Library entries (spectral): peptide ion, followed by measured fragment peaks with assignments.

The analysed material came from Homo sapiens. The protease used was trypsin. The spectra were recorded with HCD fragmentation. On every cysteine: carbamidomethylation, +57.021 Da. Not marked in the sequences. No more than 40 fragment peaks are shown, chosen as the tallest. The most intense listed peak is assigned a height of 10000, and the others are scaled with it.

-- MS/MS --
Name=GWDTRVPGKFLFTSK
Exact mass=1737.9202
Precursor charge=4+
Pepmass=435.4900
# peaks
(120.081,4207) imm. F
(129.103,7568) y(1)-H2O
(130.066,1539)
(130.087,1516) y(1)-NH3
(132.081,8613)
(147.113,2168) y(1)
(159.092,1737)
(170.060,2800)
(187.087,4966)
(199.087,1323)
(199.181,1614)
(216.114,10000) a(2)
(233.165,2201) internal-FL-CO
(234.146,2983) y(2)
(244.109,4978) b(2)
(261.160,1526) internal-FL
(283.177,2209) internal-PGK
(335.193,3325) y(3)
(373.184,2983) internal-DTR
(393.736,1450)
(416.976,1583)
(437.251,1262)
(442.244,1539)
(444.258,1351)
(451.249,1963)
(460.939,3489) y(12)³⁺
(472.252,3689) internal-DTRV
(482.262,5596) y(4)
(499.282,7920) y(13)³⁺
(511.300,2028)
(512.796,2620) y(9)²⁺
(595.346,4724) y(5)
(616.285,1205) b(5)
(626.327,3728)
(639.394,1600)
(643.354,1420)
(646.397,2898)
(660.386,1151)
(742.415,5171) y(6)
(754.421,3140)
Reliability: confident

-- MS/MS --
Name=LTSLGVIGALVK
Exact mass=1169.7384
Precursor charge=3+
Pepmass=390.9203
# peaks
(110.072,815)
(113.060,927)
(120.081,2788)
(129.103,2776) y(1)-H2O
(130.087,1959) y(1)-NH3
(147.113,3872) y(1)
(149.024,4695)
(157.097,1027) internal-GV
(167.034,873)
(167.082,1021)
(171.113,877) internal-LG
(173.129,1906) internal-SL-CO
(175.119,870)
(185.092,1943)
(185.165,823)
(197.129,1151) b(2)-H2O
(201.124,1960) internal-SL
(207.113,3203)
(209.608,1041)
(215.139,870) b(2)
(235.108,898)
(242.150,6250) internal-IGA
(246.182,2727) y(2)
(258.145,1149) internal-SLG
(284.161,1172) b(3)-H2O
(313.224,876)
(341.182,1175)
(341.219,1366) internal-VIGA
(359.193,1190) internal-TSLG
(359.266,1215) y(3)
(430.302,1133) y(4)
(440.250,829)
(454.266,1127) b(5)-H2O
(472.277,886) b(5)
(487.324,10000) y(5)
(553.334,1075) b(6)-H2O
(600.408,3201) y(6)
(612.383,1724)
(743.424,957)
(756.496,792) y(8)
Reliability: confident